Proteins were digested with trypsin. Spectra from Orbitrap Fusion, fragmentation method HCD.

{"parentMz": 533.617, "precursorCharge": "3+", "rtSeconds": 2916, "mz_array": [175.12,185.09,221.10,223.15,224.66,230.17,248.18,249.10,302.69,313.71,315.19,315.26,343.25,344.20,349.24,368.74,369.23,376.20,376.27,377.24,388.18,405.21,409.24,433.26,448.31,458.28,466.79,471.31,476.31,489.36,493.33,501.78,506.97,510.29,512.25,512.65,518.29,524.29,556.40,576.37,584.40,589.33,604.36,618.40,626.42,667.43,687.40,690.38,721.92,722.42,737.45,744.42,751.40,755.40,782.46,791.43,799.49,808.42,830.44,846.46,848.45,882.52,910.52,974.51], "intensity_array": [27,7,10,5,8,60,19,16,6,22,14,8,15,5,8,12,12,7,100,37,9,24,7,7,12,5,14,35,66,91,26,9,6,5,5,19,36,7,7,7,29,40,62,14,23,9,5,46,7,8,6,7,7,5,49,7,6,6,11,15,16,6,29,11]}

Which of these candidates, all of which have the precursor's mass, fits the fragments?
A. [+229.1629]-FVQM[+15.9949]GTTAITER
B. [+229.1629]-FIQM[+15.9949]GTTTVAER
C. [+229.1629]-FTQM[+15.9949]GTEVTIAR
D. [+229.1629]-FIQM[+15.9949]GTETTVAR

[+229.1629]-FVQM[+15.9949]GTTAITER (A).

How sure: almost certain
Ions assigned:
476.31 → b_2+
604.36 → b_3+
230.17 → cleaved tag
690.38 → y_6+
589.33 → y_5+
377.24 → b_1+
518.29 → y_4+
175.12 → y_1+
405.21 → y_3+
848.45 → y_8+
448.31 → a_2+
830.44 → y_8-H2O+
388.18 → y_3-NH3+
349.24 → a_1+
744.42 → b_5-CH4SO+
576.37 → a_3+
791.43 → y_7+
751.40 → b_4+
808.42 → b_5+
687.40 → b_4-CH4SO+